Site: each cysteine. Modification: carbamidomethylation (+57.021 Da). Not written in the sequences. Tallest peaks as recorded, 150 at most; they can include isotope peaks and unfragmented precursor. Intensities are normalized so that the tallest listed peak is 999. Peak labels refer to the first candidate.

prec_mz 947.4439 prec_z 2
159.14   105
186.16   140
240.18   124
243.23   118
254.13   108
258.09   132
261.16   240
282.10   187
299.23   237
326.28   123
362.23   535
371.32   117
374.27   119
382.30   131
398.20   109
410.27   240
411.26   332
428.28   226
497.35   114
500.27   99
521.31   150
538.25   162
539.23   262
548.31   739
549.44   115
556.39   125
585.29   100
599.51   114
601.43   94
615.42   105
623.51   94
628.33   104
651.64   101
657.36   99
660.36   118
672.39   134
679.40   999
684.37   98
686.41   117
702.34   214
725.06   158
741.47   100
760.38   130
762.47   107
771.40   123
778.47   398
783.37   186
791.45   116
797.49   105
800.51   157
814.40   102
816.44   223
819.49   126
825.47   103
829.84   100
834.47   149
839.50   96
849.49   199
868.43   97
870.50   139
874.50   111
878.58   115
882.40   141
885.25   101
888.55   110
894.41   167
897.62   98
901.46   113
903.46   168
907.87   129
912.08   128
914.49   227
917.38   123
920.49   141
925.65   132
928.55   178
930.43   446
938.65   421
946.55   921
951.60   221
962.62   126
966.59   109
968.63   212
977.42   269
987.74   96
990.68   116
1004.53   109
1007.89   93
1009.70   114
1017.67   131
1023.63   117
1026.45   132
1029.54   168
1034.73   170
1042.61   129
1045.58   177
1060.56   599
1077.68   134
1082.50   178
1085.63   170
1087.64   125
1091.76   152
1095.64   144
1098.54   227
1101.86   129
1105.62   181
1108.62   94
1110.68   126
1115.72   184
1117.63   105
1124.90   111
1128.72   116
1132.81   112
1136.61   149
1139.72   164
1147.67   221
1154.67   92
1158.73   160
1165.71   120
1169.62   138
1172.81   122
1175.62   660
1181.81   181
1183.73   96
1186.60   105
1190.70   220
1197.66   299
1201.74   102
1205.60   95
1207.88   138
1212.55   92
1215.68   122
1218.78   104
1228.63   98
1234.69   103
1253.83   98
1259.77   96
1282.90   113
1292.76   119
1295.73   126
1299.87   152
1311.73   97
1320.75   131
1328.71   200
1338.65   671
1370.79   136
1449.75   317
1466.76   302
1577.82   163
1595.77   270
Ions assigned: 159.14 = imm W; 186.16 = b2; 243.23 = y3-H2O; 261.16 = y3; 282.10 = b3-NH3; 299.23 = b3; 362.23 = y4; 410.27 = b4-H2O; 411.26 = b4-NH3; 428.28 = b4; 538.25 = b5-H2O; 539.23 = b5-NH3; 548.31 = y5; 549.44 = y5 13C; 556.39 = b5; 679.40 = y6; 702.34 = b6-NH3; 778.47 = y7; 816.44 = b7-H2O; 834.47 = b7; 849.49 = y8; 928.55 = y9-H2O; 930.43 = b8-H2O; 938.65 = precursor-H2O^2; 1042.61 = y10-H2O; 1045.58 = b9; 1060.56 = y10; 1098.54 = b10-H2O; 1175.62 = y11; 1197.66 = b11-H2O; 1215.68 = b11; 1338.65 = y12; 1449.75 = y13-NH3; 1466.76 = y13; 1595.77 = y14
Assignment: QGLEQYDNPAVMWTGGK
Match probability: 0.99
Alternative assignments: none
Modifications: none
Mass error: +0.3 ppm
Backbone bonds with an ion: 12 of 16
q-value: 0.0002
Precursor neutral mass: 1892.873 Da

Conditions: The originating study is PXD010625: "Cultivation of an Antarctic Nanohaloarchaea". Recorded for this sample: run type: fraction series; organism: Candidatus Nanohaloarchaeum antarcticus with Halorubrum lacusprofundi (enrichment co-culture); material: cells (whole cell protein extract); extract: SDS-PAGE gel slice, in-gel trypsin digest; fraction: gel slice below 52 kDa. For digestion, trypsin was used. Recorded on Orbitrap Fusion Lumos. Fragment m/z values are accurate only to about 0.5.